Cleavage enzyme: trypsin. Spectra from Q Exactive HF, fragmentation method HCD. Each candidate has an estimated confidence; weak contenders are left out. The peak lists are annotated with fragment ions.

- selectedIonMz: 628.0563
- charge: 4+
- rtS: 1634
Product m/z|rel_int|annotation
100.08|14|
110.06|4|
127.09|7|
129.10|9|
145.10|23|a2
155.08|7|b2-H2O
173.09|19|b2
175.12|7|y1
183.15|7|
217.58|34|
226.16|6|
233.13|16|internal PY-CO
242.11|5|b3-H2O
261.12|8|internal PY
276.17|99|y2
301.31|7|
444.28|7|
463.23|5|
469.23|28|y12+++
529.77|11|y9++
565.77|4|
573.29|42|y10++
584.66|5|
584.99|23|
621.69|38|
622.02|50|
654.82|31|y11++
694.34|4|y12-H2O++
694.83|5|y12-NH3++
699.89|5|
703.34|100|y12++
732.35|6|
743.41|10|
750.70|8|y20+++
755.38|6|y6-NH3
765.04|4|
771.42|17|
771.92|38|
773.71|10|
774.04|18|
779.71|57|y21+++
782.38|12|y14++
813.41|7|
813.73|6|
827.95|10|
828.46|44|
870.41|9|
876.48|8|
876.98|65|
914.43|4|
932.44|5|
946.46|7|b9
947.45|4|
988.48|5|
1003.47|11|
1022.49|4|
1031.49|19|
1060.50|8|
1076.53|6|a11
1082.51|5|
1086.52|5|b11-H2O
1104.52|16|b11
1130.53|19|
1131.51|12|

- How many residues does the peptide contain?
  Its length is 23 residues.

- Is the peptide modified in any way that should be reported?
  Negative.

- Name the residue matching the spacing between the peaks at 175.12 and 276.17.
  That is a gap of 101.05, so it matches threonine (T) (residue mass 101.05).

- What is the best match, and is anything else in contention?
  ATSSLRQSDGTPYSSAQPQRDTR
Reliability: 0.99

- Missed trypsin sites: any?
  2, located after R6 and R20.

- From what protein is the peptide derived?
  G protein-regulated inducer of neurite outgrowth 1 (Gprin1, Q3UNH4), residues 642 to 664.

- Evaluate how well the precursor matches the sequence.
  The calculated m/z comes out at 628.0561, for an error of +0.3 ppm.